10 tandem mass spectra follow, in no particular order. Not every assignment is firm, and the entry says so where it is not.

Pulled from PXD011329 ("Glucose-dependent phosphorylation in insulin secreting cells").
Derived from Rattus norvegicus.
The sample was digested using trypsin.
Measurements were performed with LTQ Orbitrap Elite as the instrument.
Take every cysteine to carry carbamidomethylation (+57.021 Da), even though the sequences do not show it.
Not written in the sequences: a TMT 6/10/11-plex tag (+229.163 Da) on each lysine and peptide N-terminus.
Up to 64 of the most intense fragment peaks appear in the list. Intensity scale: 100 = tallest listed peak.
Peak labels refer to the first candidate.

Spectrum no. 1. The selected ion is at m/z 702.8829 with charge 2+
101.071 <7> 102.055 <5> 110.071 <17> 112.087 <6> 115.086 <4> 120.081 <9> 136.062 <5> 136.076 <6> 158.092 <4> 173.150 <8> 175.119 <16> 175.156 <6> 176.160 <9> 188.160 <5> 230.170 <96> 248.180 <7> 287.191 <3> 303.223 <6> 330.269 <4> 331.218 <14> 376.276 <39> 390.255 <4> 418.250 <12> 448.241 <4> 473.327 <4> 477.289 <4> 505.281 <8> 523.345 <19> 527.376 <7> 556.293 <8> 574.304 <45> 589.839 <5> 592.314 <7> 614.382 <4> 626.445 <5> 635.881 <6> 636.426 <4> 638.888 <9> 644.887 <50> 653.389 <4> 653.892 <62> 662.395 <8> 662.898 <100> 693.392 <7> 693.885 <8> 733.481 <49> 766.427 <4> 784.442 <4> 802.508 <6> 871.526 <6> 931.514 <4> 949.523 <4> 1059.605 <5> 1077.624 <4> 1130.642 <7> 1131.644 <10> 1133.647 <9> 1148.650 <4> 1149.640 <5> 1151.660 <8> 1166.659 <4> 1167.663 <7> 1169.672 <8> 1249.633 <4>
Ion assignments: cleaved tag = 230.170, prec-H3PO4++ = 653.892, y4 = 733.481, b4-H3PO4 = 574.304, y1 = 376.276, y2 = 523.345, b1 = 331.218, b2 = 418.250, immonium F = 120.081, b3 = 505.281, y5-H3PO4 = 802.508, a1 = 303.223, a3 = 477.289, a2 = 390.255, y3 = 636.426, b7-H3PO4 = 931.514, b6-H3PO4 = 784.442
Best candidate: TSSS[Phospho]PLFK (0.99)
Calculated mass: 1403.7467 Da
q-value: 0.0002
Protein match: PHD finger protein 3 (Phf3, D3ZKI5)
Protein's organism: Rattus norvegicus
Precursor neutral mass: 1403.751 Da

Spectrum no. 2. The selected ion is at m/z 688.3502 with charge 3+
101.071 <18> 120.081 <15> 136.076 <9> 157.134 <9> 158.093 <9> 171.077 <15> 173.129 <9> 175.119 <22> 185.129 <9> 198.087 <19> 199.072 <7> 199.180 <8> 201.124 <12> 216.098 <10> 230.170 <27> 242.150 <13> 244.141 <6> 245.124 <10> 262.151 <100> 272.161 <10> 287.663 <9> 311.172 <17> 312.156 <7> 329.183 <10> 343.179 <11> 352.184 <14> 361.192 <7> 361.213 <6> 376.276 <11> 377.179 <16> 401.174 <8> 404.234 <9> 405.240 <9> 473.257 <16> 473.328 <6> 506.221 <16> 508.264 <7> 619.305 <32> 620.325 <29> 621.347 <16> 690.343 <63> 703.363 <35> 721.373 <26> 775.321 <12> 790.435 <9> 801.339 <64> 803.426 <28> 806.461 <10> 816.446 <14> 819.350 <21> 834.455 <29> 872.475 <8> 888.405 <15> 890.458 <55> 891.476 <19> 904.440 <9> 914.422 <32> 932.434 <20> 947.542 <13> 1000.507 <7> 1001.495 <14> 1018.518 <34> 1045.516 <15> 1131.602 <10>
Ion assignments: y2 = 262.151, b5-H2O = 801.339, y6 = 690.343, y8 = 890.458, y9 = 1018.518, y5 = 619.305, b6-H2O = 914.422, b4-H3PO4 = 620.325, b6-H3PO4 = 834.455, y7 = 803.426, cleaved tag = 230.170, b5-H3PO4 = 721.373, y1 = 175.119, b5 = 819.350, b6 = 932.434, int. QS-H2O = 198.087, immonium Q = 101.071, int. LQS-H2O = 311.172, b3-H3PO4 = 473.257, y3 = 377.179, y4 = 506.221, b7 = 1045.516, immonium F = 120.081, y9-NH3 = 1001.495, int. LQ = 242.150, b7-H3PO4 = 947.542, int. SL = 201.124, y2-NH3 = 245.124, int. LQS = 329.183, int. SLA = 272.161, y10 = 1131.602, int. QS = 216.098, int. SL-CO = 173.129, y1-NH3 = 158.093, int. LA-CO = 157.134, a6 = 904.440, b2 = 404.234, int. LA = 185.129, y9-H2O = 1000.507, y2-H2O = 244.141
Best candidate: SSS[Phospho]FTLLQSLAIEDSR (0.95)
Calculated mass: 2062.0187 Da
Protein match: HECT domain E3 ubiquitin protein ligase 4 (Hectd4, A0A8I5ZZM0)
Protein's organism: Rattus norvegicus
Precursor neutral mass: 2062.029 Da

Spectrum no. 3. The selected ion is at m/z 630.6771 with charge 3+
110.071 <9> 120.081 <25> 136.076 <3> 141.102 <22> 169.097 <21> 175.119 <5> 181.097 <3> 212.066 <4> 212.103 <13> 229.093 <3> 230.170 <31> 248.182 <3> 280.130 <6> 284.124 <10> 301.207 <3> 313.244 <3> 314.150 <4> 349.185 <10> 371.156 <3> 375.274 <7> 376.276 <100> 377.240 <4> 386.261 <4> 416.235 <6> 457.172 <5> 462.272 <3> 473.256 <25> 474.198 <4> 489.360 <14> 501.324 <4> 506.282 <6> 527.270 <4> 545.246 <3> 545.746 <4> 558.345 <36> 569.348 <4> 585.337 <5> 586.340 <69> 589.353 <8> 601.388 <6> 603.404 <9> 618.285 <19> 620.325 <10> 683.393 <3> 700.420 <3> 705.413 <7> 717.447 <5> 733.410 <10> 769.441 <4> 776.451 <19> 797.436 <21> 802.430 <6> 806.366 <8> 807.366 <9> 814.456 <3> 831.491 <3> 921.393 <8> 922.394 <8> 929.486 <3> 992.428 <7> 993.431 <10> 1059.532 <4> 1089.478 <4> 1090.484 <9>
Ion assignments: y1 = 376.276, b4 = 586.340, a4 = 558.345, cleaved tag = 230.170, b3 = 473.256, immonium F = 120.081, b6 = 797.436, y2 = 489.360, int. PN = 212.103, y3 = 603.404, b2 = 416.235, y4 = 717.447, int. PNFD = 474.198, a6 = 769.441, b8 = 1059.532, y4-NH3 = 700.420, b5 = 683.393, int. NN = 229.093, y6-NH3 = 929.486, y5 = 831.491, y5-NH3 = 814.456
Best candidate: GEGLPNFDNNNIK (0.99)
Calculated mass: 1889.0049 Da
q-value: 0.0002
Protein match: DnaJ homolog subfamily B member 11 (Dnajb11, Q6TUG0)
Protein's organism: Rattus norvegicus
Precursor neutral mass: 1889.009 Da

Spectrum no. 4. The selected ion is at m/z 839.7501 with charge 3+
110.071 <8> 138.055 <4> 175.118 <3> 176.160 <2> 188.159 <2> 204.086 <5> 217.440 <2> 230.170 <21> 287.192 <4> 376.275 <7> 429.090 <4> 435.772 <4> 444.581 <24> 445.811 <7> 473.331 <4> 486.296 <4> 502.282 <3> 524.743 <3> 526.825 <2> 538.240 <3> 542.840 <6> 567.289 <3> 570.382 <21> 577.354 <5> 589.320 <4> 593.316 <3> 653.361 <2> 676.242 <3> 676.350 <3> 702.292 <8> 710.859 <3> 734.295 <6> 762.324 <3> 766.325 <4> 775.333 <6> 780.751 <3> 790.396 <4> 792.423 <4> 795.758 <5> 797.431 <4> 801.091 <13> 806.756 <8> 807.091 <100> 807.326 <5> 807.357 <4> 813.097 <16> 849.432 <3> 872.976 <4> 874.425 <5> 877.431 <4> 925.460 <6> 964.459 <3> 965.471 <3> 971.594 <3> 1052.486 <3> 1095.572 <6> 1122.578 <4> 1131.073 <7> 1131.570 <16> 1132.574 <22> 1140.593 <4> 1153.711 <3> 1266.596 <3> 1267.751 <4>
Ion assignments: prec-H3PO4+++ = 807.091, y3 = 570.382, cleaved tag = 230.170, y1 = 376.275, y8++ = 542.840, b19-H3PO4++ = 925.460, y9-H3PO4++ = 577.354, b8 = 790.396, y2 = 473.331, y7++ = 486.296, b1 = 287.192, y10-H3PO4 = 1267.751, b9 = 877.431, b5 = 589.320, y6++ = 435.772, b6 = 676.350, y9-H3PO4 = 1153.711, a9 = 849.432, b10 = 964.459, b4 = 502.282, y7 = 971.594, b13 = 1266.596
Best candidate: GGGTSSGGSSSTNS[Phospho]LTGSRPPK (0.90)
Calculated mass: 2516.2274 Da
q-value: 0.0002
Protein match: Estrogen-induced osteoclastogenesis regulator 1 (Eeig1, M0RAC2)
Protein's organism: Rattus norvegicus
Precursor neutral mass: 2516.228 Da

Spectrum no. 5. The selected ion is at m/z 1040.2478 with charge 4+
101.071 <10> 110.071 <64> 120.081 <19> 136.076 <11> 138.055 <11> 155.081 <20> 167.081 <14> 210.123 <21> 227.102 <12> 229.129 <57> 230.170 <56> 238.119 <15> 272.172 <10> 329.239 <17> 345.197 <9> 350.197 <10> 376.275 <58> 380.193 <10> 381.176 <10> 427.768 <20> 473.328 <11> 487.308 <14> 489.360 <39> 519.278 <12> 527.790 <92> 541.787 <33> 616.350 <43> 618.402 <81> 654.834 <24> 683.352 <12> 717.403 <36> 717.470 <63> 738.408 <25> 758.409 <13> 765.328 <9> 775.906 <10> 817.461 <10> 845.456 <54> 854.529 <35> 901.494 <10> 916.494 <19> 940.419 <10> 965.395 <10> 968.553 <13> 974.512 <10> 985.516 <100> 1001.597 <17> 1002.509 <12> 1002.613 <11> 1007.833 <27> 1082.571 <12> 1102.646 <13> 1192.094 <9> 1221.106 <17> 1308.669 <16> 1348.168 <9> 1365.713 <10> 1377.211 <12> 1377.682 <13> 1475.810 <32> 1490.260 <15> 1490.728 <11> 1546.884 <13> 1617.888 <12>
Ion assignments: b8-H3PO4 = 985.516, y3 = 618.402, immonium H = 110.071, y4 = 717.470, y1 = 376.275, cleaved tag = 230.170, b6 = 845.456, b4 = 616.350, y2 = 489.360, b5 = 717.403, y5 = 854.529, y10 = 1475.810, y10++ = 738.408, y5++ = 427.768, int. GP = 155.081, b7 = 916.494, immonium F = 120.081, b1 = 329.239, y6 = 1001.597, b11-H3PO4 = 1308.669, b3 = 487.308, y7 = 1102.646, int. PE = 227.102, y12 = 1617.888, b9-H3PO4 = 1082.571, int. PPEG = 381.176, a6 = 817.461, immonium Q = 101.071, y23++ = 1348.168, y19++ = 1192.094
Best candidate: VSAETQAS[Phospho]PPEGPGTGPSEEGHEAAPEFTFHVEIK (0.99)
Calculated mass: 4156.9672 Da
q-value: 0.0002
Protein match: Microtubule-associated protein tau (Mapt, P19332)
Protein's organism: Rattus norvegicus
Precursor neutral mass: 4156.962 Da

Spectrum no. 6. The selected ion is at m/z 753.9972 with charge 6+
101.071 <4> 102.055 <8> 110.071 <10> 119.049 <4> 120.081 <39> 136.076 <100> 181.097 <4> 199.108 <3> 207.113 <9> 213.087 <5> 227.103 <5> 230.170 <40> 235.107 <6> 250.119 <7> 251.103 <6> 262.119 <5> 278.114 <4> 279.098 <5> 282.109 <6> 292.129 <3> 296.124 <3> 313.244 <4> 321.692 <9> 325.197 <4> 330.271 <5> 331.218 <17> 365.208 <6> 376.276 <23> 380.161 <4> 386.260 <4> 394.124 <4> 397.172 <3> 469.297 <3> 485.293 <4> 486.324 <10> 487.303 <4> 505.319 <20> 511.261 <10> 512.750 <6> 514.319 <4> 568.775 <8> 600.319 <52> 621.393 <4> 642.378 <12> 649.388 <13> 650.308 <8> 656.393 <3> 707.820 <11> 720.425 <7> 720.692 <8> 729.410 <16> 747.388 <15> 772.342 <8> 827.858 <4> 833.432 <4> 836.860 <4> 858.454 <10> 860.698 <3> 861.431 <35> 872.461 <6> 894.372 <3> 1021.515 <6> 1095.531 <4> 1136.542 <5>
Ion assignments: immonium Y = 136.076, b4 = 600.319, cleaved tag = 230.170, immonium F = 120.081, b6 = 861.431, y1 = 376.276, y2 = 505.319, b1 = 331.218, y4 = 729.410, b5 = 747.388, int. YQK = 649.388, y3 = 642.378, y9++ = 707.820, y5 = 858.454, y6++ = 511.261, int. QK = 486.324, immonium H = 110.071, y3++ = 321.692, int. YA-CO = 207.113, y8++ = 650.308, immonium E = 102.055, y10++ = 772.342, y7++ = 568.775, int. NY-CO = 250.119, int. AYQK = 720.425, y4++ = 365.208, y6 = 1021.515, int. DY-CO = 251.103, b11++ = 872.461, int. YA = 235.107, int. PD = 213.087, y7 = 1136.542, int. FN = 262.119, int. DY = 279.098, int. PE = 227.103, b3 = 485.293, y11++ = 836.860, int. DYD = 394.124, b8 = 1095.531, a6 = 833.432, y11-H2O++ = 827.858, immonium Q = 101.071, int. NY = 278.114, int. YQ = 292.129, int. PE-CO = 199.108, y12++ = 894.372
Best candidate: TPGDFNYAYQKPES[Phospho]TTES[Phospho]PDEEDYDYESHEK (0.40); or TPGDFNYAYQKPESTT[Phospho]ES[Phospho]PDEEDYDYESHEK (0.20); or TPGDFNYAYQKPEST[Phospho]TES[Phospho]PDEEDYDYESHEK (0.20); or TPGDFNYAYQKPES[Phospho]T[Phospho]TESPDEEDYDYESHEK (0.05); or none of these (0.15)
Protein match: Microtubule-associated protein 1B (Map1b, P15205)
Protein's organism: Rattus norvegicus
Precursor neutral mass: 4517.940 Da

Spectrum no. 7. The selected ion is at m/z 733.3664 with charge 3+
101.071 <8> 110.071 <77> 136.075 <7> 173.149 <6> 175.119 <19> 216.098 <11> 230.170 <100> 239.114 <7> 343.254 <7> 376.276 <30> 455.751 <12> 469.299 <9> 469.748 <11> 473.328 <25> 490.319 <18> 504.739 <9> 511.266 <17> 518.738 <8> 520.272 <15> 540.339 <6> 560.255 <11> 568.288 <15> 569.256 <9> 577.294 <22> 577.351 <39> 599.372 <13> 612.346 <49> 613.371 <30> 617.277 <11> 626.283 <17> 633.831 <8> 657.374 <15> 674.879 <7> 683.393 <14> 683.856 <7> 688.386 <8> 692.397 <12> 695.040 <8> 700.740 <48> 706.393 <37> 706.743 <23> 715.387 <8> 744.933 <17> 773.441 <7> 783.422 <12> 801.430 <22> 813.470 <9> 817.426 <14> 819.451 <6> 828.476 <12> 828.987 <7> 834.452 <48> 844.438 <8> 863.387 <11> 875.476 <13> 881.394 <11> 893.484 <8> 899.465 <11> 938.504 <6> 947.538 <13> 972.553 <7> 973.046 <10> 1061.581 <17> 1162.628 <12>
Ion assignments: cleaved tag = 230.170, immonium H = 110.071, y5 = 834.452, y3 = 577.351, y4 = 706.393, y1 = 376.276, b7-H3PO4 = 801.430, b10-H3PO4++ = 577.294, y2 = 490.319, b10++ = 626.283, y7 = 1061.581, b9-H3PO4++ = 520.272, y5-NH3 = 817.426, y6 = 947.538, y8 = 1162.628, b10-H2O++ = 617.277, b9-H2O++ = 560.255, b7-H2O = 881.394, int. TN = 216.098, b8-H3PO4++ = 469.748, b9++ = 569.256, b3-H3PO4 = 469.299, y4-H2O = 688.386, b8++ = 518.738, immonium Q = 101.071, b11-H3PO4++ = 633.831, int. HT = 239.114, b1 = 343.254, b4-H3PO4 = 540.339
Best candidate: LGS[Phospho]ASSSHTNIQESNK (0.75); or LGSAS[Phospho]SSHTNIQESNK (0.10); or LGSASS[Phospho]SHTNIQESNK (0.05)
Protein match: Calcium/calmodulin-dependent protein kinase type IV (Camk4, P13234)
Protein's organism: Rattus norvegicus
Precursor neutral mass: 2197.077 Da

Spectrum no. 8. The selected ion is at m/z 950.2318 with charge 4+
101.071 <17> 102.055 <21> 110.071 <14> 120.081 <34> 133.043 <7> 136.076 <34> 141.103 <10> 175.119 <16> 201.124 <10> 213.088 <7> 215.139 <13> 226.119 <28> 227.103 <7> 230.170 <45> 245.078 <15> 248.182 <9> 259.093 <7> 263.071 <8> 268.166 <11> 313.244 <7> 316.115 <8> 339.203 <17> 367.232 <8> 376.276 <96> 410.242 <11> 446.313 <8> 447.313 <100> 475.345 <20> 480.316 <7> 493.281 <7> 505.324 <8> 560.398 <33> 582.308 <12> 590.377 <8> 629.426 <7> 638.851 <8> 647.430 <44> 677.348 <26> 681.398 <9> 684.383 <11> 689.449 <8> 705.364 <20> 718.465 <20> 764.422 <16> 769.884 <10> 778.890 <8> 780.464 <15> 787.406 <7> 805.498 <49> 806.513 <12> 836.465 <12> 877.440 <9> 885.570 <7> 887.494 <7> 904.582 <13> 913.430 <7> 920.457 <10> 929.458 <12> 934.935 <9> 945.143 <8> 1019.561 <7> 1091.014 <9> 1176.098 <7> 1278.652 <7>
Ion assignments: y2 = 447.313, y1 = 376.276, y6 = 805.498, cleaved tag = 230.170, y4 = 647.430, y3 = 560.398, int. PQ = 226.119, immonium E = 102.055, y5 = 718.465, b12-H3PO4++ = 705.364, immonium Q = 101.071, int. PQL = 339.203, int. DE = 245.078, b5 = 780.464, immonium H = 110.071, y7 = 904.582, int. TL = 215.139, b16-H3PO4++ = 929.458, int. PQLA = 410.242, int. LS = 201.124, b15++ = 934.935, b4 = 681.398, int. DM[Oxidation] = 263.071, b13-H3PO4++ = 778.890, b1 = 367.232, int. ADE = 316.115, b2 = 480.316, y4-H2O = 629.426
Best candidate: HLSNVSSTGS[Phospho]IDM[Oxidation]VDSPQLATLADEVSASLAK (0.30); or HLSNVSS[Phospho]TGSIDM[Oxidation]VDSPQLATLADEVSASLAK (0.25); or HLSNVS[Phospho]STGSIDM[Oxidation]VDSPQLATLADEVSASLAK (0.20); or HLSNVSST[Phospho]GSIDM[Oxidation]VDSPQLATLADEVSASLAK (0.10)
Precursor neutral mass: 3796.898 Da

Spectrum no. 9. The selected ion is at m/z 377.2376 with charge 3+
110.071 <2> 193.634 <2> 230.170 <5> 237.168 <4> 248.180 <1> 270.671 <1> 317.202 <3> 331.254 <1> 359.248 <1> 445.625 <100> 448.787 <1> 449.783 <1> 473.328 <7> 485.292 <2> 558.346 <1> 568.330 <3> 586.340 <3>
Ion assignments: y2 = 473.328, cleaved tag = 230.170, y2++ = 237.168, b1 = 317.202, b4 = 586.340, b4-H2O = 568.330, b3 = 485.292, y1-NH3 = 359.248, a4 = 558.346
Best candidate: SPATAPK (0.70); or none of these (0.30)
Precursor neutral mass: 1128.691 Da

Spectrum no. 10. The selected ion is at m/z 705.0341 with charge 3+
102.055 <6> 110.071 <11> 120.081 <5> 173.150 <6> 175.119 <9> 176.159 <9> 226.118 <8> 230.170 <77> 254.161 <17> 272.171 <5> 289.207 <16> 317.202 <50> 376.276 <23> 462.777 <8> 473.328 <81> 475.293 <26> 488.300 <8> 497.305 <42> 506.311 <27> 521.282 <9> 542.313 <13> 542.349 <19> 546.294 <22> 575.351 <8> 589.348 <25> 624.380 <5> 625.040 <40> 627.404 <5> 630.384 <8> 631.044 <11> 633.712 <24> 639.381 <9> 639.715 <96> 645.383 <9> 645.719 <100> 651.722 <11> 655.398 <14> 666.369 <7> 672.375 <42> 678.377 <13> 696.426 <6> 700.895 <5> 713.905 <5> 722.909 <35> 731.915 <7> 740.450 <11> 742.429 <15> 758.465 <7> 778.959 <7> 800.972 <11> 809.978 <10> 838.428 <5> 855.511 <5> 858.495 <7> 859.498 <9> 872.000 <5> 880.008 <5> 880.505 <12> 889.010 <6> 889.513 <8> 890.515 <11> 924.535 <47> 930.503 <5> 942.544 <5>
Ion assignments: y2 = 473.328, cleaved tag = 230.170, b1 = 317.202, b7-H3PO4 = 924.535, prec-H3PO4+++ = 672.375, y7-H3PO4++ = 497.305, b9-H3PO4++ = 589.348, y1 = 376.276, y7++ = 546.294, y3-H3PO4 = 542.349, a1 = 289.207, b5 = 742.429, b4 = 655.398, b3 = 542.313, y5-H3PO4 = 740.450, y5 = 838.428, a4 = 627.404, b6 = 855.511
Best candidate: SPQLSLS[Phospho]PRPTS[Phospho]PK (0.98)
Calculated mass: 2112.0787 Da
Protein match: WIZ zinc finger (Wiz, A0A8I5ZPR7)
Protein's organism: Rattus norvegicus
Precursor neutral mass: 2112.080 Da